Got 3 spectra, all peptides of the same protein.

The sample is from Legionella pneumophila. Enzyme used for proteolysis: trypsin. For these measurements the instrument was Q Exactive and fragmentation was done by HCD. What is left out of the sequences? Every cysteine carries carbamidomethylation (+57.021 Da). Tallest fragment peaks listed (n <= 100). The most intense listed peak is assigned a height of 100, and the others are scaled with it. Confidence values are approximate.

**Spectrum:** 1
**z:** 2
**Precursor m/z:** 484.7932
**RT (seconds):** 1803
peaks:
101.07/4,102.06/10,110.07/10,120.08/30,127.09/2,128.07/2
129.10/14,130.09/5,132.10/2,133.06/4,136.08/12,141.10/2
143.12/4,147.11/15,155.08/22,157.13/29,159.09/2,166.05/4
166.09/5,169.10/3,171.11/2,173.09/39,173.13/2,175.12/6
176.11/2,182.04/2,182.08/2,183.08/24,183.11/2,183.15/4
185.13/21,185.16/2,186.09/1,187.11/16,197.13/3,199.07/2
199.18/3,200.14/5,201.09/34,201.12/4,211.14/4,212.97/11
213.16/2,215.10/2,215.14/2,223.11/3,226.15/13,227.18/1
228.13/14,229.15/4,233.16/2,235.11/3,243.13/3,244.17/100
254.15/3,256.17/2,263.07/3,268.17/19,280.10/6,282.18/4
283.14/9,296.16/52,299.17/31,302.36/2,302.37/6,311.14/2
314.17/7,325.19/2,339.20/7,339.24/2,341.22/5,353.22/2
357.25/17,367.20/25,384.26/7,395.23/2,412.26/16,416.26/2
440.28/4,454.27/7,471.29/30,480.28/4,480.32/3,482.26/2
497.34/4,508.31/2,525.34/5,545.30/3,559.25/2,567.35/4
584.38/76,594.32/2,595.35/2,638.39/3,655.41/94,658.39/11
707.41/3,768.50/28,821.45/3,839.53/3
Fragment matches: 147.11 = y1 +K, 244.17 = y2 +P, 357.25 = y3 +L, 471.29 = y4 +N, 584.38 = y5 +L, 655.41 = y6 +A, 768.50 = y7 +L, 839.53 = y8 +A, 201.09 = b2 +EA, 314.17 = b3 +L, 129.10 = y1-H2O, 130.09 = y1-NH3, 226.15 = y2-H2O, 339.24 = y3-H2O, 454.27 = y4-NH3, 567.35 = y5-NH3, 638.39 = y6-NH3, 183.08 = b2-H2O, 296.16 = b3-H2O, 367.20 = b4-H2O, 480.28 = b5-H2O, 594.32 = b6-H2O, 707.41 = b7-H2O, 102.06 = a1, 173.09 = a2, 157.13 = int AL-CO, 183.15 = int LP-CO, 185.13 = int AL, 200.14 = int LN-CO, 211.14 = int LP, 228.13 = int LN, 256.17 = int ALA, 299.17 = int ALN, 325.19 = int NLP, 341.22 = int LNL, 412.26 = int LALN
Best hit: EALALNLPK (high, 99%)

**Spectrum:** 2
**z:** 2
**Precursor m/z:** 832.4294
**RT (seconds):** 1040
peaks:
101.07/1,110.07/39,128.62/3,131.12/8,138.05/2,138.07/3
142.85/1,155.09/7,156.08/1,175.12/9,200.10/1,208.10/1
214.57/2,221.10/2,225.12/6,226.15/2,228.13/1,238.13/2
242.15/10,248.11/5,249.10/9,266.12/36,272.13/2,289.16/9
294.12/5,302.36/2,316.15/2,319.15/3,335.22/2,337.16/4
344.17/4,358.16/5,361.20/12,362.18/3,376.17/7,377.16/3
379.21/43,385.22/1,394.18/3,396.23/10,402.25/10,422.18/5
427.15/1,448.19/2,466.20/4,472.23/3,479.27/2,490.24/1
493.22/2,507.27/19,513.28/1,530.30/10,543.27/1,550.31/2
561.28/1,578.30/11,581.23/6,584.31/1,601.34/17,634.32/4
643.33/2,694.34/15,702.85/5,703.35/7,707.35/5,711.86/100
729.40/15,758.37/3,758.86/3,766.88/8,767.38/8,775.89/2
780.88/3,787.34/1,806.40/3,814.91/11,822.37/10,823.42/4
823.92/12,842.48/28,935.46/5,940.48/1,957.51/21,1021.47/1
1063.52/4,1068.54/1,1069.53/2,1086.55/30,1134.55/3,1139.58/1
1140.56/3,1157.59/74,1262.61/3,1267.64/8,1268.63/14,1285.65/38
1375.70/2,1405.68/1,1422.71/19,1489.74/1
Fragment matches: 175.12 = y1 +R, 289.16 = y2 +N, 402.25 = y3 +L, 530.30 = y4 +Q, 601.34 = y5 +A, 729.40 = y6 +Q, 842.48 = y7 +L, 957.51 = y8 +D, 1086.55 = y9 +E, 1157.59 = y10 +A, 1285.65 = y11 +Q, 643.33 = y11++, 1422.71 = y12 +H, 711.86 = y12++, 775.89 = y13++ +Q, 242.15 = b2 +LQ, 379.21 = b3 +H, 507.27 = b4 +Q, 578.30 = b5 +A, 707.35 = b6 +E, 822.37 = b7 +D, 935.46 = b8 +L, 1063.52 = b9 +Q, 1134.55 = b10 +A, 1262.61 = b11 +Q, 1375.70 = b12 +L, 1489.74 = b13 +N, 272.13 = y2-NH3, 385.22 = y3-NH3, 513.28 = y4-NH3, 584.31 = y5-NH3, 940.48 = y8-NH3, 1068.54 = y9-H2O, 1069.53 = y9-NH3, 1139.58 = y10-H2O, 1140.56 = y10-NH3, 1267.64 = y11-H2O, 1268.63 = y11-NH3, 634.32 = y11-H2O++, 1405.68 = y12-NH3, 702.85 = y12-H2O++, 703.35 = y12-NH3++, 766.88 = y13-H2O++, 767.38 = y13-NH3++, 225.12 = b2-NH3, 361.20 = b3-H2O, 362.18 = b3-NH3, 490.24 = b4-NH3, 561.28 = b5-NH3, 479.27 = a4, 550.31 = a5, 823.42 = precursor-H2O++, 823.92 = precursor-NH3++, 200.10 = int QA, 228.13 = int LN, 238.13 = int QH-CO, 266.12 = int QH, 337.16 = int HQA, 358.16 = int EDL, 394.18 = int QHQ, 466.20 = int HQAE, 101.07 = immonium Q, 110.07 = immonium H
Best hit: LQHQAEDLQAQLNR (high, 99%)

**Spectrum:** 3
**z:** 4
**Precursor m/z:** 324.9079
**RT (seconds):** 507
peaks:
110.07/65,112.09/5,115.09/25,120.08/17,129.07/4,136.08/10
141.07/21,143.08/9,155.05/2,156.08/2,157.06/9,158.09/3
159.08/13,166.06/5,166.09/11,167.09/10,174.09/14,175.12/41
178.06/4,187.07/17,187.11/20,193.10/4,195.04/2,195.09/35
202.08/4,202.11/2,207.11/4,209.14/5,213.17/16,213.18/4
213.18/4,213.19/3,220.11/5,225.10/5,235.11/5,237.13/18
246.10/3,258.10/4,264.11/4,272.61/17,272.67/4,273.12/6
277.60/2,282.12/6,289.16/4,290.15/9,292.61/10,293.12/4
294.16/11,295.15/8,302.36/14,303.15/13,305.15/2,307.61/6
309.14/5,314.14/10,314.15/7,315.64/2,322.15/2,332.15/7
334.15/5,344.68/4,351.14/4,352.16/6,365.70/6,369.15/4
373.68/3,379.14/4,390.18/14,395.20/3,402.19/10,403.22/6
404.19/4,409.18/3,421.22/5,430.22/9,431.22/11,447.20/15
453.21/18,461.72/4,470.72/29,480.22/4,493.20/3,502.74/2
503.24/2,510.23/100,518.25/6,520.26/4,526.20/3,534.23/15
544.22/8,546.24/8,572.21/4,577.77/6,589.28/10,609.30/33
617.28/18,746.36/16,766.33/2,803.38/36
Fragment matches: 175.12 = y1 +R, 290.15 = y2 +D, 453.21 = y3 +Y, 510.23 = y4 +G, 609.30 = y5 +V, 305.15 = y5++, 746.36 = y6 +H, 373.68 = y6++, 803.38 = y7 +G, 402.19 = y7++, 470.72 = y8++ +H, 314.15 = y8+++, 520.26 = y9++ +V, 577.77 = y10++ +D, 143.08 = b2 +AA, 158.09 = y1-NH3, 273.12 = y2-NH3, 493.20 = y4-NH3, 461.72 = y8-H2O++, 115.09 = a2, 159.08 = int AD-CO, 167.09 = int HG-CO, 187.07 = int AD, 195.09 = int HG, 209.14 = int VH-CO, 237.13 = int VH, 294.16 = int VHG, 332.15 = int HGH, 352.16 = int DVH, 409.18 = int DVHG, 431.22 = int VHGH, 110.07 = immonium H, 112.09 = immonium R-NH3, 136.08 = immonium Y
Best hit: AADVHGHVGYDR (high, 99%)

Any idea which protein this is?
UPF0422 protein lpg2959 (lpg2959, Q5ZRC3).

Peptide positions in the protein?
LQHQAEDLQAQLNR (32-45), AADVHGHVGYDR (390-401), EALALNLPK (458-466).

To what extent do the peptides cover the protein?
7% (35 of 530 residues).